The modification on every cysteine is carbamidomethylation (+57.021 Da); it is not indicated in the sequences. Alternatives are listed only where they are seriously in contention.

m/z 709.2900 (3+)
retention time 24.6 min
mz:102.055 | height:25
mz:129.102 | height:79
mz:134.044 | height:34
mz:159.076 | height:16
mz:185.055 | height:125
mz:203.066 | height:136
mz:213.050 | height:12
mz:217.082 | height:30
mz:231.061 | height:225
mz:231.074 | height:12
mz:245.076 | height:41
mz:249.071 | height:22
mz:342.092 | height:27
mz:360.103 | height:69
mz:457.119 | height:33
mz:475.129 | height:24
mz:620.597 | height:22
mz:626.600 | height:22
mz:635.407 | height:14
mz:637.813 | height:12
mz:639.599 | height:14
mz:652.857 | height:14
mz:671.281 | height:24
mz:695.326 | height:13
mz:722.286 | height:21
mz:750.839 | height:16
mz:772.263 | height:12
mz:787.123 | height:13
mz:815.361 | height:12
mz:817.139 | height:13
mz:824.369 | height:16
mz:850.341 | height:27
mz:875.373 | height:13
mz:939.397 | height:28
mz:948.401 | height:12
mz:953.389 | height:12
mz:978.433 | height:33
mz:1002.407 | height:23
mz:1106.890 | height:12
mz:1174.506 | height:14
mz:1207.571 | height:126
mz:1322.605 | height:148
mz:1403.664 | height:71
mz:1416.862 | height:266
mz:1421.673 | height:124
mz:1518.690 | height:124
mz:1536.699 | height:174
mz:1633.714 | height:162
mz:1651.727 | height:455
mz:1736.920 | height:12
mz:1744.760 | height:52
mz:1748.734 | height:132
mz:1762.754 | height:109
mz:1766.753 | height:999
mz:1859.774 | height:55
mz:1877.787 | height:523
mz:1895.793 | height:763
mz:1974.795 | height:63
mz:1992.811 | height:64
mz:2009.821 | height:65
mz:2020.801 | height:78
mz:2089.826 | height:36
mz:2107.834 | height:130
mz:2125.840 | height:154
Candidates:
#1 DDEDDDVDTKKQKTDEDD, probability 99%
Mods: none | Theoretical neutral mass: 2124.8455 Da | Mass error: +1.3 ppm | Intensity explained: 80% | Cleavages seen: 14 of 17 | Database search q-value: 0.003 | Species: Homo sapiens | Residues the ladder does not order: T9-K10, K13-T14
What each peak is:
* 102.055 = immonium E
* 134.044 = y1
* 203.066 = a2
* 213.050 = b2-H2O
* 217.082 = int(DT)
* 231.061 = b2
* 245.076 = int(DE)
* 249.071 = y2
* 342.092 = b3-H2O
* 360.103 = b3
* 457.119 = b4-H2O
* 475.129 = b4
* 722.286 = y6
* 850.341 = y7
* 875.373 = y15-NH3++
* 939.397 = b16++
* 948.401 = y16++
* 978.433 = y8
* 1207.571 = y10
* 1322.605 = y11
* 1403.664 = y12-H2O
* 1421.673 = y12
* 1518.690 = y13-H2O
* 1536.699 = y13
* 1633.714 = b14
* 1651.727 = y14
* 1748.734 = b15
* 1766.753 = y15
* 1859.774 = b16-H2O
* 1877.787 = b16
* 1895.793 = y16
* 1974.795 = b17-H2O
* 1992.811 = b17
* 2125.840 = precursor

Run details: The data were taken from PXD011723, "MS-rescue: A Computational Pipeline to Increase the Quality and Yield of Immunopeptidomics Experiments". The sample comes from Homo sapiens. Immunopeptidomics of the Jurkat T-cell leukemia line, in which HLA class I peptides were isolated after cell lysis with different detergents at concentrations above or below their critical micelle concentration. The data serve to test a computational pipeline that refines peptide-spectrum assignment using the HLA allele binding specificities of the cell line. Recorded for this sample: strain: Jurkat; material: cells; health: T-cell acute lymphoblastic leukemia; treatment: lysis with sodium deoxycholate; dose: 0.25% (w/v); extract: HLA class I immunoprecipitation (W6/32); fraction: pooled odd fractions. The spectra come from peptides that were not subjected to protease digestion. Instrument used: Orbitrap Fusion Lumos.